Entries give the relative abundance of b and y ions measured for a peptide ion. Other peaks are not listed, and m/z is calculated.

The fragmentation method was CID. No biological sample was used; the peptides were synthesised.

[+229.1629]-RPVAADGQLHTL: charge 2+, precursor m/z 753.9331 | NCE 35
370.21  900 [y3], 386.27  1200 [b1], 420.25  600 [b6++], 483.32  300 [b2], 512.77  1200 [y10++], 561.30  200 [y11++],
569.33  2500 [b9++], 582.39  500 [b3], 611.35  200 [y5], 637.86  7700 [b10++], 653.43  1700 [b4], 668.37  5000 [y6],
688.39  4800 [b11++], 724.47  900 [b5], 783.40  300 [y7], 839.49  10000 [b6], 854.44  200 [y8], 896.52  300 [b7],
925.47  300 [y9], 1024.57  1400 [b8], 1121.59  1300 [y11], 1137.66  3999 [b9], 1274.72  200 [b10]

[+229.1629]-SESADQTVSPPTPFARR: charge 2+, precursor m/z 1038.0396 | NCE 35
317.20  100 [b1], 446.24  600 [b2], 471.27  200 [y8++], 514.79  200 [y9++], 533.28  300 [b3], 604.31  600 [b4],
646.38  200 [y5], 678.87  1801 [y12++], 719.34  10000 [b5], 736.39  300 [y13++], 815.42  2400 [y15++], 844.48  200 [y7],
847.40  700 [b6], 879.94  200 [y16++], 941.53  1200 [y8], 948.45  500 [b7], 950.98  1300 [b16++], 1028.56  1100 [y9],
1047.52  600 [b8], 1127.63  200 [y10], 1134.55  1700 [b9], 1228.68  200 [y11], 1356.74  4900 [y12], 1429.70  200 [b12],
1471.77  200 [y13], 1629.83  200 [y15], 1744.86  100 [b15], 1900.96  1000 [b16]

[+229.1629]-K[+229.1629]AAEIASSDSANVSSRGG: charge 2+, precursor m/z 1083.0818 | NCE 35
376.19  100 [y4], 463.23  200 [y5], 562.29  300 [y6], 587.43  1899 [b1], 658.47  1000 [b2], 666.38  700 [b9++],
676.34  300 [y7], 709.90  200 [b10++], 729.50  700 [b3], 745.42  200 [b11++], 747.37  300 [y8], 754.35  800 [y16++],
802.44  1100 [b12++], 834.41  10000 [y9], 851.97  500 [b13++], 858.54  3000 [b4], 895.49  200 [b14++], 939.00  200 [b15++],
949.43  400 [y10], 971.63  2000 [b5], 1017.05  2000 [b16++], 1036.47  900 [y11], 1042.67  1600 [b6], 1045.57  500 [b17++],
1123.50  1000 [y12], 1129.70  600 [b7], 1194.53  1400 [y13], 1216.73  300 [b8], 1307.62  1899 [y14], 1331.76  7300 [b9],
1418.79  500 [b10], 1436.66  600 [y15], 1489.83  300 [b11], 1507.70  900 [y16], 1578.74  1801 [y17], 1603.87  400 [b12],
1702.94  500 [b13], 1789.97  100 [b14]

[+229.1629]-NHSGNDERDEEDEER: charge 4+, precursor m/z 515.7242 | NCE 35
175.12  658 [y1], 241.14  1316 [b2++], 284.66  1184 [b3++], 304.16  4080 [y2], 313.17  263 [b4++], 339.14  132 [y5++],
344.21  1184 [b1], 370.19  789 [b5++], 380.52  395 [b8+++], 418.86  3948 [b9+++], 427.70  8291 [b6++], 433.20  1578 [y3],
461.87  526 [b10+++], 479.19  263 [y11+++], 481.27  2236 [b2], 492.22  132 [b7++], 498.20  526 [y12+++], 504.89  789 [b11+++],
527.21  395 [y13+++], 539.23  921 [y8++], 543.23  2632 [b12+++], 548.23  789 [y4], 572.89  132 [y14+++], 586.25  3552 [b13+++],
603.75  10000 [y9++], 629.26  1053 [b14+++], 661.26  1053 [y10++], 677.27  395 [y5], 692.31  132 [b10++], 718.28  2236 [y11++],
739.37  263 [b5], 746.79  5396 [y12++], 756.83  263 [b11++], 790.31  3157 [y13++], 806.32  526 [y6], 814.34  526 [b12++],
878.86  132 [b13++]

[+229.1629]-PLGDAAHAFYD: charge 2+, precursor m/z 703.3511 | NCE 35
297.11  300 [y2], 440.31  100 [b2], 444.18  200 [y3], 446.25  5298 [b7++], 481.77  10000 [b8++], 515.21  200 [y4],
555.30  5601 [b9++], 612.36  1300 [b4], 636.83  5898 [b10++], 652.27  600 [y5], 683.39  500 [b5], 754.43  3000 [b6],
794.35  400 [y7], 891.49  1200 [b7], 962.53  800 [b8], 966.40  100 [y9]

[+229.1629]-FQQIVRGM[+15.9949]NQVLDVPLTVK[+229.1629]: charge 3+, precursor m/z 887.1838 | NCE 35
345.24  400 [y4++], 376.28  3999 [y1], 377.24  1200 [b1], 393.77  400 [y5++], 475.34  1200 [y2], 501.31  800 [b6++],
505.30  800 [b2], 529.82  400 [b7++], 576.39  2000 [y3], 603.34  400 [b8++], 633.36  800 [b3], 660.36  400 [b9++],
670.92  400 [y10++], 689.48  1200 [y4], 724.39  1600 [b10++], 727.94  1200 [y11++], 746.44  800 [b4], 773.92  2400 [b11++],
786.53  10000 [y5], 801.46  800 [y12++], 829.97  400 [y13++], 830.46  2400 [b12++], 845.51  2000 [b5], 937.51  6802 [b14++],
957.56  800 [y15++], 986.04  800 [b15++], 1000.62  1600 [y7], 1001.61  800 [b6], 1042.58  800 [b16++], 1093.10  800 [b17++],
1113.71  1600 [y8], 1142.16  800 [y18++], 1142.64  1200 [b18++], 1212.78  4800 [y9]

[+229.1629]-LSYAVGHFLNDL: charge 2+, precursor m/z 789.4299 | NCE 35
343.25  400 [b1], 430.29  100 [b2], 474.26  100 [y4], 479.27  1300 [b7++], 552.81  3201 [b8++], 593.35  300 [b3],
609.35  1899 [b9++], 618.31  200 [y11++], 621.32  500 [y5], 664.39  800 [b4], 666.37  2400 [b10++], 723.88  10000 [b11++],
758.38  1400 [y6], 763.46  1600 [b5], 815.40  600 [y7], 820.48  1200 [b6], 914.47  300 [y8], 957.54  1200 [b7],
985.51  200 [y9], 1104.60  600 [b8], 1217.69  100 [b9], 1235.61  200 [y11]

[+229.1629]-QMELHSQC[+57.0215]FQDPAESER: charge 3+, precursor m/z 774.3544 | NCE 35
358.23  100 [b1], 391.19  600 [y3], 434.73  1000 [b5++], 478.25  1000 [b6++], 489.27  200 [b2], 520.24  200 [y4],
542.28  1000 [b7++], 591.27  200 [y5], 618.31  2700 [b3], 619.76  800 [y10++], 622.29  1500 [b8++], 688.33  8799 [y6],
695.83  800 [b9++], 727.30  300 [y12++], 731.40  1600 [b4], 759.86  1100 [b10++], 795.83  400 [y13++], 803.35  1100 [y7],
817.37  10000 [b11++], 852.38  1801 [y14++], 865.90  100 [b12++], 868.45  1400 [b5], 901.41  200 [b13++], 931.41  1000 [y8],
955.49  300 [b6], 965.93  700 [b14++], 1073.97  300 [b16++], 1078.48  1000 [y9], 1083.55  500 [b7], 1238.51  900 [y10],
1366.57  300 [y11], 1453.60  500 [y12]

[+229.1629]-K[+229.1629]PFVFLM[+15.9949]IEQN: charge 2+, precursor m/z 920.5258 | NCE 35
390.16  182 [y3], 503.25  364 [y4], 539.35  1273 [b5++], 587.43  4182 [b1], 595.89  2727 [b6++], 650.28  364 [y5],
669.41  7271 [b7++], 684.48  545 [b2], 725.95  5093 [b8++], 763.37  728 [y6], 790.47  9639 [b9++], 831.55  2000 [b3],
854.50  10000 [b10++], 930.62  1637 [b4], 1009.50  182 [y8], 1077.69  1818 [b5], 1190.77  2363 [b6], 1253.62  1273 [y10],
1337.81  909 [b7], 1450.89  728 [b8], 1579.93  909 [b9]

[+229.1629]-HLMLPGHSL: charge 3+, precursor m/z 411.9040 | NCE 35
219.13  600 [y2], 240.66  700 [b2++], 255.64  3401 [y5++], 306.18  4600 [b3++], 312.18  1100 [y6++], 356.19  500 [y3],
362.72  7202 [b4++], 367.23  2000 [b1], 377.70  300 [y7++], 434.24  300 [y8++], 439.76  200 [b6++], 480.31  3000 [b2],
508.29  2000 [b7++], 510.27  10000 [y5], 551.81  200 [b8++], 611.35  4700 [b3], 623.35  3101 [y6], 724.44  1700 [b4],
754.39  300 [y7]

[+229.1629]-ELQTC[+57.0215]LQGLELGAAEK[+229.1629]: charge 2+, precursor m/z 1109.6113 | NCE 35
359.21  3201 [b1], 376.28  4600 [y1], 472.30  3000 [b2], 505.32  2900 [y2], 558.83  600 [y9++], 576.36  4099 [y3],
600.36  4299 [b3], 622.86  200 [y10++], 647.39  2100 [y4], 701.40  3601 [b4], 704.41  8398 [y5], 809.94  400 [y13++],
817.50  10000 [y6], 861.43  9199 [b5], 946.54  6499 [y7], 974.52  5601 [b6], 1059.62  7002 [y8], 1102.58  900 [b7],
1116.65  5000 [y9], 1159.60  4900 [b8], 1244.70  4700 [y10], 1272.68  1600 [b9], 1357.79  5000 [y11], 1401.72  5000 [b10],
1514.81  4600 [b11], 1517.82  4800 [y12], 1571.83  1801 [b12], 1618.87  3701 [y13], 1642.87  1899 [b13], 1713.90  400 [b14],
1746.93  1500 [y14], 1842.95  3201 [b15], 1860.01  1300 [y15]

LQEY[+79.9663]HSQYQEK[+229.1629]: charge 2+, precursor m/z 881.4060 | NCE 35
371.19  400 [b3], 376.28  6299 [y1], 483.69  1100 [b7++], 505.32  4299 [y2], 506.27  3799 [y6++], 565.22  400 [b8++],
574.80  3101 [y7++], 614.22  2500 [b4], 629.25  200 [b9++], 633.38  7100 [y3], 696.31  9702 [y8++], 751.28  6299 [b5],
760.83  1700 [y9++], 796.44  8198 [y4], 824.86  4600 [y10++], 838.31  7798 [b6], 924.50  3999 [y5], 966.37  3201 [b7],
1011.53  10000 [y6], 1129.44  2200 [b8], 1148.59  3999 [y7], 1257.49  1100 [b9], 1386.54  800 [b10]

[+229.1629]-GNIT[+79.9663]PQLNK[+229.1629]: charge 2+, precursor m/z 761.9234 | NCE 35
376.28  500 [y1], 401.23  300 [b2], 490.32  400 [y2], 514.32  400 [b3], 603.40  400 [y3], 695.33  600 [b4],
731.46  300 [y4], 828.51  10000 [y5], 920.44  200 [b6], 1033.53  300 [b7], 1147.57  200 [b8]

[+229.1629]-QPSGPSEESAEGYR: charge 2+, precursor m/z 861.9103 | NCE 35
358.23  3501 [b1], 395.20  1300 [y3], 455.28  100 [b2], 524.25  200 [y4], 542.31  500 [b3], 562.75  100 [y10++],
591.26  200 [y11++], 595.28  200 [y5], 599.34  600 [b4], 682.32  2000 [y6], 683.30  1100 [y13++], 783.42  400 [b6],
811.36  1100 [y7], 912.46  900 [b7], 940.40  300 [y8], 1027.43  100 [y9], 1041.51  1500 [b8], 1124.49  1100 [y10],
1128.54  400 [b9], 1181.51  1000 [y11], 1199.57  400 [b10], 1268.54  500 [y12], 1328.62  1500 [b11], 1365.59  10000 [y13],
1385.64  200 [b12], 1548.70  500 [b13]